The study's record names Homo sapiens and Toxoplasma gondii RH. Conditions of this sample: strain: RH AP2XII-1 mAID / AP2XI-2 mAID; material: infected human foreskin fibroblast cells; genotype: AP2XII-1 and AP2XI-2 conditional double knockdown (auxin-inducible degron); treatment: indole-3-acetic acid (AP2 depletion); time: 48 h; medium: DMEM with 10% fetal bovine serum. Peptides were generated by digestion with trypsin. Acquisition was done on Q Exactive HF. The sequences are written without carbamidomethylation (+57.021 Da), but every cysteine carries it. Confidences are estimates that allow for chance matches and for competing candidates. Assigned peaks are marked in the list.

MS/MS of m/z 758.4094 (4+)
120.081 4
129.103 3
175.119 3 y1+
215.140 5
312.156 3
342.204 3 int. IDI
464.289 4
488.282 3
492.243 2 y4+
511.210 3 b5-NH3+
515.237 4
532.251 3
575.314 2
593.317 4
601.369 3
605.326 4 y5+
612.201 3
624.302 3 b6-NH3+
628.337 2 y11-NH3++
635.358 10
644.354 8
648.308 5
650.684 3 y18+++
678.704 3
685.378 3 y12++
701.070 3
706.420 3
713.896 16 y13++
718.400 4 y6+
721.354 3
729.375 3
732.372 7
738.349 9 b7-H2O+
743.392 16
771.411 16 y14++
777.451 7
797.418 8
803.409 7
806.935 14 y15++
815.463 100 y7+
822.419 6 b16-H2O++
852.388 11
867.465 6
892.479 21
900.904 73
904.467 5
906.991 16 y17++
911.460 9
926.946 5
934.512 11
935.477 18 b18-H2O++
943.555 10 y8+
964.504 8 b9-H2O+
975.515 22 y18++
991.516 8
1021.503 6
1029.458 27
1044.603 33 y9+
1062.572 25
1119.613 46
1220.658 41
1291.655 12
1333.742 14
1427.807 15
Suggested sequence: QDLGNIDILVHSLAN[+0.9840]GPEVTKPLLETSR (confidence 90%)
Modifications: deamidation on N15 | Chemical formula: C132H220N36O45 | Backbone bonds with an ion: 13 of 27 | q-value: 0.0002 | Observed mass: 3029.608 Da